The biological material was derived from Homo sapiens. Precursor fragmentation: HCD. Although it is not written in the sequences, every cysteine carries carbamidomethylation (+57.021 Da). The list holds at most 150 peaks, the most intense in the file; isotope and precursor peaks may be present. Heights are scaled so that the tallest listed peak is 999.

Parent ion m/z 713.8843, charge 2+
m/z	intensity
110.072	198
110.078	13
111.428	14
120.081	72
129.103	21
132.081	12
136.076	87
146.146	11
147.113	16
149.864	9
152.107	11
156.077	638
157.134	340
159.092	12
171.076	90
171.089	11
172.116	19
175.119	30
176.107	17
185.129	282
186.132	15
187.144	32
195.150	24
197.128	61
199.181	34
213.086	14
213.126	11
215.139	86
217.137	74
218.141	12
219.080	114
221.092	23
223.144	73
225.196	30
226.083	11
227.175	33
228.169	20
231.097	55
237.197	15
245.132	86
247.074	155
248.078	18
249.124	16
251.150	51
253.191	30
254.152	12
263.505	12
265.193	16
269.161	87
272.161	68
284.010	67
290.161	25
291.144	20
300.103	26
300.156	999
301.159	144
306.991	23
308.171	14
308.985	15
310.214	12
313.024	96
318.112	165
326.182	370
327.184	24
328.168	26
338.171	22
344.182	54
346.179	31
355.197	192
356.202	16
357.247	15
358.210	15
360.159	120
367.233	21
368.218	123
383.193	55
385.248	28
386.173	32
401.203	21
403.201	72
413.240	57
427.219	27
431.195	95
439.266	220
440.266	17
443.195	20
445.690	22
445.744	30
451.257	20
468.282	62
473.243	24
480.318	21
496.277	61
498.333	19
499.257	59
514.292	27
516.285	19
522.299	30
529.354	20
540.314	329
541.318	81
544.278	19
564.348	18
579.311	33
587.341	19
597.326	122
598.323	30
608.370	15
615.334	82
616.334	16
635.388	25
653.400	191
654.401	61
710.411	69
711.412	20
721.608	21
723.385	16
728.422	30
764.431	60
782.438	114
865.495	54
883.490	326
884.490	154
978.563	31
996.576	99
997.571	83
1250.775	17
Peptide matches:
#1 LADMLTEITLGLH (prob. 99%)
Modifications: none
Calculated mass: 1425.7538 Da
Cleavages seen: 11 of 12
Measured neutral mass: 1425.754 Da
Order not shown by the fragments: L1-A2
Ions assigned: {"110.072": "H immonium", "156.077": "y1", "157.134": "a2", "185.129": "b2", "186.132": "b2 M+1", "187.144": "LT-CO internal", "197.128": "LT-H2O internal", "213.086": "TE-H2O internal", "215.139": "LT internal", "217.137": "ML-CO internal", "218.141": "ML-CO internal M+1", "219.080": "DM-CO internal", "231.097": "TE internal", "245.132": "ML internal", "247.074": "DM internal", "248.078": "DM internal M+1", "251.150": "y2-H2O", "269.161": "y2", "272.161": "a3", "300.156": "b3", "301.159": "b3 M+1", "308.171": "y3-H2O", "318.112": "ADM internal", "326.182": "y3", "327.184": "y3 M+1", "328.168": "MLT-H2O internal", "344.182": "LTE internal", "346.179": "MLT internal", "360.159": "DML internal", "403.201": "a4", "431.195": "b4", "439.266": "y4", "440.266": "y4 M+1", "516.285": "a5", "522.299": "y5-H2O", "540.314": "y5", "541.318": "y5 M+1", "544.278": "b5", "635.388": "y6-H2O", "653.400": "y6", "654.401": "y6 M+1", "764.431": "y7-H2O", "782.438": "y7", "883.490": "y8", "884.490": "y8 M+1", "978.563": "y9-H2O", "996.576": "y9", "997.571": "y9 M+1"}